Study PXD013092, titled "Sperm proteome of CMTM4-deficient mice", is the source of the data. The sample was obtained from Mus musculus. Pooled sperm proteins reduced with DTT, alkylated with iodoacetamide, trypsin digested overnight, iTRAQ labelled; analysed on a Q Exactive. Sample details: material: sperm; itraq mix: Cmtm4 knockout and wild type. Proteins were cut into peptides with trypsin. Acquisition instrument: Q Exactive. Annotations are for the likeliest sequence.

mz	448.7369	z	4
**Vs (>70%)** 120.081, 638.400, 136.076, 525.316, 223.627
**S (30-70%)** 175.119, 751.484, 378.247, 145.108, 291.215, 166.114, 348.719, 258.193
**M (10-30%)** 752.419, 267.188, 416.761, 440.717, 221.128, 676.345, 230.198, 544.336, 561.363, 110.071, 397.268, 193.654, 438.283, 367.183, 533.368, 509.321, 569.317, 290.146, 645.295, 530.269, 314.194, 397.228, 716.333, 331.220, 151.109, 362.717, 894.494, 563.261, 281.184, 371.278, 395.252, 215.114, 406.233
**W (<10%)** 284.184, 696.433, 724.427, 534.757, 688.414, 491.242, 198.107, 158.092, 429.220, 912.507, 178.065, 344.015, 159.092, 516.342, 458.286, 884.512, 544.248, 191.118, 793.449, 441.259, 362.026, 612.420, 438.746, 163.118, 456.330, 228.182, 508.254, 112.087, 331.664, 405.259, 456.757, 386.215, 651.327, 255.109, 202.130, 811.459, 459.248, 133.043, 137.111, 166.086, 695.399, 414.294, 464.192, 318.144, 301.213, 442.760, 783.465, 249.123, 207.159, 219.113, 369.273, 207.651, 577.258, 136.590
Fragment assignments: 175.119 y1, 331.220 y2, 166.114 y2 2+, 223.627 y3 2+, 331.664 y5 2+, 367.183 y6 2+, 440.717 y7 2+, 491.242 y8 2+, 534.757 y9 2+, 301.213 b1, 151.109 b1 2+, 414.294 b2, 207.651 b2 2+, 561.363 b3, 281.184 b3 2+, 724.427 b4, 362.717 b4 2+, 811.459 b5, 406.233 b5 2+, 912.507 b6, 456.757 b6 2+, 158.092 y1-NH3, 314.194 y2-NH3, 429.220 y3-NH3, 215.114 y3-NH3 2+, 544.248 y4-NH3, 645.295 y5-NH3, 716.333 y6-NH3, 397.268 b2-NH3, 544.336 b3-NH3, 793.449 b5-H2O, 397.228 b5-H2O 2+, 894.494 b6-H2O, 533.368 a3, 696.433 a4, 783.465 a5, 884.512 a6, 191.118 int. FA-CO, 219.113 int. FA, 221.128 int. TF-CO, 249.123 int. TF, 112.087 R-NH3 immonium, 120.081 F immonium, 136.076 Y immonium, 145.108 whole tag
Top candidate: [iTRAQ4plex]-RLFYSTFATDDRR
Estimated probability: 0.99
Elemental formula: C77[13C]3H122N23[15N]O23; Calculated monoisotopic mass: 1790.9186 Da; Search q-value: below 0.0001; Measured neutral mass: 1790.918 Da; Order not shown by the fragments: T9-D10